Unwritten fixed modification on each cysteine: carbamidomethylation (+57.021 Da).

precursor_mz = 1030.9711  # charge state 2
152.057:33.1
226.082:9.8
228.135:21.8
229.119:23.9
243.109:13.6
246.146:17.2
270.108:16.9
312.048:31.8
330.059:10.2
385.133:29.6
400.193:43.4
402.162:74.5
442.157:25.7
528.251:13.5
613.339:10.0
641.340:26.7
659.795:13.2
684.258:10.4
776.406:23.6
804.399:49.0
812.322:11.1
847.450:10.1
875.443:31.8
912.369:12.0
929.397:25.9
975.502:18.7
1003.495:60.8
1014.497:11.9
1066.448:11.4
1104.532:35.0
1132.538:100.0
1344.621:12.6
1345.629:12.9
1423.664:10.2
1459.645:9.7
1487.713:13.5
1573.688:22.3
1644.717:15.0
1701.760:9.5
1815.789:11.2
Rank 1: RQDQLYAQEPDNDAGNQV (prob. 0.99)
Modified residues: none
Chemical formula: C84H129N27O34
Theoretical neutral mass: 2059.9195 Da
Precursor error: +3.9 ppm
Matched intensity: 64%
Backbone bonds with an ion: 12 of 17
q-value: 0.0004
Protein's organism: Caenorhabditis elegans
Residues whose order the peaks leave open: R1-D3, P10-D11, N12-D13, Q17-V18
Fragment annotation:
152.057:33.1 <?>
226.082:9.8 <?>
228.135:21.8 <y2-H2O>
229.119:23.9 <y2-NH3>
243.109:13.6 <internal-NQ>
246.146:17.2 <y2>
270.108:16.9 <?>
312.048:31.8 <?>
330.059:10.2 <?>
385.133:29.6 <?>
400.193:43.4 <b3>
402.162:74.5 <?>
442.157:25.7 <internal-PDND>
528.251:13.5 <b4>
613.339:10.0 <a5>
641.340:26.7 <b5>
659.795:13.2 <?>
684.258:10.4 <?>
776.406:23.6 <a6>
804.399:49.0 <b6>
812.322:11.1 <?>
847.450:10.1 <?>
875.443:31.8 <b7>
912.369:12.0 <y9-NH3>
929.397:25.9 <y9>
975.502:18.7 <a8>
1003.495:60.8 <b8>
1014.497:11.9 <?>
1066.448:11.4 <?>
1104.532:35.0 <?>
1132.538:100.0 <b9>
1344.621:12.6 <b11>
1345.629:12.9 <b11 M+1>
1423.664:10.2 <?>
1459.645:9.7 <?>
1487.713:13.5 <?>
1573.688:22.3 <b13>
1644.717:15.0 <b14>
1701.760:9.5 <b15>
1815.789:11.2 <b16>

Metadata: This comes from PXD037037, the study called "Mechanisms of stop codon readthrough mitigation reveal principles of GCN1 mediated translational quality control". Organisms in this study: Caenorhabditis elegans and Homo sapiens. Digestion protease: trypsin. Which instrument and fragmentation? Q Exactive HF and HCD.